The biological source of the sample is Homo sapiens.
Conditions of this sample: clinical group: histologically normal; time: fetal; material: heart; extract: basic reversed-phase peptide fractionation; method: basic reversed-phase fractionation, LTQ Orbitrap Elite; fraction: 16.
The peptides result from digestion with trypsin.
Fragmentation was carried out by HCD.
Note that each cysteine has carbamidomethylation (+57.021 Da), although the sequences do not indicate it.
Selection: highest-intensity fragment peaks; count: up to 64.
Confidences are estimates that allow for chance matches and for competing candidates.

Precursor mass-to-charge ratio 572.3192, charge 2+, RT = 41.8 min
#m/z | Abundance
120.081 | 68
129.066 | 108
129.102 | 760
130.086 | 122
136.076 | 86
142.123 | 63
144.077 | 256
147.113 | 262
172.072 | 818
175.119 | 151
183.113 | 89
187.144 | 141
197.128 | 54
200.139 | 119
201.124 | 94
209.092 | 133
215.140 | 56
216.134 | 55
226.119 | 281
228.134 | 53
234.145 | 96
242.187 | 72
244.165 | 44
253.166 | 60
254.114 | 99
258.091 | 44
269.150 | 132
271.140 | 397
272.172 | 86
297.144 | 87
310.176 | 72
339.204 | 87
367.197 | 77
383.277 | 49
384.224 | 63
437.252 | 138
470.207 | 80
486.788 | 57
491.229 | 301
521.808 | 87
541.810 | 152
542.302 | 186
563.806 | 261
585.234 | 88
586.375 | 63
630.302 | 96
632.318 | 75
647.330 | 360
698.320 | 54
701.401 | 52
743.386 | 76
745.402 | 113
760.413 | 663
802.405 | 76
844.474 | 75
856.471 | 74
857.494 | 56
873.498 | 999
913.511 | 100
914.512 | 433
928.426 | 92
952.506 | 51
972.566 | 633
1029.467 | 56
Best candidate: [Carbamyl]-QVLIRPCSK
Estimated probability: 0.99
Also possible: none close
Modified residues: carbamylation on the N-terminus
Calculated monoisotopic mass: 1142.6230 Da
Mass error: +0.7 ppm
Intensity explained: 63%
Bond coverage: 7 of 8
Source protein: Small ribosomal subunit protein uS8 (RPS15A, P62244)
Location: 24-32
Protein's organism: Homo sapiens
Peaks accounted for: 147.113 (y1+); 234.145 (y2+); 491.229 (y4+); 647.330 (y5+); 760.413 (y6+); 873.498 (y7+); 437.252 (y7++); 972.566 (y8+); 486.788 (y8++); 172.072 (b1+); 271.140 (b2+); 384.224 (b3+); 129.102 (y1-H2O+); 130.086 (y1-NH3+); 216.134 (y2-H2O+); 630.302 (y5-NH3+); 743.386 (y6-NH3+); 856.471 (y7-NH3+); 254.114 (b2-NH3+); 367.197 (b3-NH3+); 144.077 (a1+); 563.806 (precursor-NH3++); 258.091 (int PC); 383.277 (int LIR)